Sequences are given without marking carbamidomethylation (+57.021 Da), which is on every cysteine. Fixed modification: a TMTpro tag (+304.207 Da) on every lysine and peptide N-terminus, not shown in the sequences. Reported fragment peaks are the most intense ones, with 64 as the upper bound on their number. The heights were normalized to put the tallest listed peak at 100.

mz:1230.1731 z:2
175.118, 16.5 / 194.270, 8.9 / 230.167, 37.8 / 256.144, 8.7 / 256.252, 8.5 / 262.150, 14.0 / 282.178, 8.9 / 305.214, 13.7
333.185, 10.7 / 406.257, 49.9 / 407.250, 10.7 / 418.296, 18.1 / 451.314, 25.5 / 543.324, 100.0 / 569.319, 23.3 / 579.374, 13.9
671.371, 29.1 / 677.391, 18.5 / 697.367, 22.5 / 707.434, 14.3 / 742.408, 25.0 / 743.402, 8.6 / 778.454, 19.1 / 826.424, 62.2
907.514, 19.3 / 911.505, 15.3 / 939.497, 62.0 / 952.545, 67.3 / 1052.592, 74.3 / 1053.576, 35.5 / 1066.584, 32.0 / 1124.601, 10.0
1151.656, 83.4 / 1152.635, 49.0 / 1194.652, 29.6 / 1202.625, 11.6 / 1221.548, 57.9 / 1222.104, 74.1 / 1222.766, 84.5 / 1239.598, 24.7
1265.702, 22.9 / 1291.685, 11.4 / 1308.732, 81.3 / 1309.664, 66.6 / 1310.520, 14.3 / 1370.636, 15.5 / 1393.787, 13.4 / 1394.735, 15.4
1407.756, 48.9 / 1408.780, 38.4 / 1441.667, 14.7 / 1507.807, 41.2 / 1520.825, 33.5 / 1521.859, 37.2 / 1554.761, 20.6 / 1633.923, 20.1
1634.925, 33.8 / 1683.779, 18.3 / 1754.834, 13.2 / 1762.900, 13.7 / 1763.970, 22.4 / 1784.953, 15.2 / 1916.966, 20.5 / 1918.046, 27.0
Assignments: y1 175.12, y2 262.15, y3 333.19, y5 543.32, y6 671.37, y7 742.41, y9 952.55, y10 1066.58, y11 1194.65, y13 1407.76, y14 1520.83, y15 1633.92, b1 406.26, b2 569.32, b3 697.37, b4 826.42, b5 939.50, b6 1052.59, b7 1151.66, b8 1265.70, b9 1393.79, b10 1507.81, y12-NH3 1291.69, a5 911.51, internal PIA 282.18, tag ion 305.21, y15 isotope 1634.93
Match: TYQELLVNQNPIAQPLASR (very strong)
Elemental formula: C103[13C]7H180N28[15N]2O33; Error: -7.6 ppm; Share of listed intensity explained: 49%; Bond coverage: 16 of 18; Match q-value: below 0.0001; Source protein: H/ACA ribonucleoprotein complex subunit 2 (NHP2, Q9NX24); Residues: 23-41; Species: Homo sapiens; Residues whose order the peaks leave open: P11-I12, P15-L16

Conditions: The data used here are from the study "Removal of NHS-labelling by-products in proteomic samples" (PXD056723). Organisms in this study: Homo sapiens and Bos taurus. Sample details: strain: Expi293; material: cell line tryptic peptides; treatment: Tris quench. The peptides result from digestion with trypsin. How were the spectra acquired? On Orbitrap Ascend, using HCD.